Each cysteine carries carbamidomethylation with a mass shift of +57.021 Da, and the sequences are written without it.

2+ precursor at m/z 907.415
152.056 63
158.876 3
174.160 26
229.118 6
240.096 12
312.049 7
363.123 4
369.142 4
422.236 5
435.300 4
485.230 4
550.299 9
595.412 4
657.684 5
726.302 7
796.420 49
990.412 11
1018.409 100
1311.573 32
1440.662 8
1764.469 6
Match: [Formyl]-VDRPDDYEPPVQQEV, less likely
Observed mass: 1812.815 Da
Marked peaks: 796.420 y7, 726.302 b6, 1018.409 b8, 1311.573 b11, 229.118 y2-H2O, 485.230 y4-H2O, 990.412 a8, 550.299 PPVQQ internal

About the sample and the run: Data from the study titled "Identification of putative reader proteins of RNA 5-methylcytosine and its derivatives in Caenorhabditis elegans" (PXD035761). The sample originates from Caenorhabditis elegans. Recorded for this sample: material: whole worm lysate, RNA bait pulldown; time: gravid adult; medium: NGM plates with E. coli HB101. Digestion protease: trypsin. Run on Q Exactive. These are deconvoluted peaks, so an ion of higher charge, the precursor included, can appear at its 1+ m/z.